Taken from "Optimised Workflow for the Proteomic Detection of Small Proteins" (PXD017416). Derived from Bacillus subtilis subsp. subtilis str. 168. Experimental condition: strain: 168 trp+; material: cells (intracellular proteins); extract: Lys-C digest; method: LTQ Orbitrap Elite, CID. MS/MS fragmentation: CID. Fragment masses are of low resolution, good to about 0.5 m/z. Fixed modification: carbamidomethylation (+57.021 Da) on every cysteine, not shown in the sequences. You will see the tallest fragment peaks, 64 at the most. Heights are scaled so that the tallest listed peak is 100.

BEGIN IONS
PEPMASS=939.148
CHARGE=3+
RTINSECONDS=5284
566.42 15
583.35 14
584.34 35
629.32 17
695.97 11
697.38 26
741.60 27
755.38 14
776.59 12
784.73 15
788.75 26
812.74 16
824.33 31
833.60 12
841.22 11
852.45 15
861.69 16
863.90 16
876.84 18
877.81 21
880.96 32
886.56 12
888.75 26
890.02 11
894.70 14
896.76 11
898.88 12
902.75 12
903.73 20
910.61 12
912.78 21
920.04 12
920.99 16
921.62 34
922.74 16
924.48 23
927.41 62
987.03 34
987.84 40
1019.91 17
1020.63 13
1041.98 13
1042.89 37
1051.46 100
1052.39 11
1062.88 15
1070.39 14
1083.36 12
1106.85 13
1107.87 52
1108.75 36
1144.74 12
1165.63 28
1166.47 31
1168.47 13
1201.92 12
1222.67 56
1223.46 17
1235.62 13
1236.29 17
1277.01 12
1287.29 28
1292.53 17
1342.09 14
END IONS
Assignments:
- 741.60: y6
- 788.75: y14(2+)
- 880.96: y16(2+) +IA
- 987.03: y18(2+) +VN
- 1051.46: y19(2+) +Q
- 1107.87: y20(2+) +I
- 1168.47: b10
- 876.84: b16(2+)
- 824.33: y15(2+) or b7-H2O
Leading candidate: QNENDIQVNIAGEIDVYSAPVLREK at M+1 (15%) / QNENDIQ[Deamidated]VNIAGEIDVYSAPVLREK (10%) / QNENDIQVN[Deamidated]IAGEIDVYSAPVLREK (5%)
Neutral mass: 2814.422 Da (M+1 peak)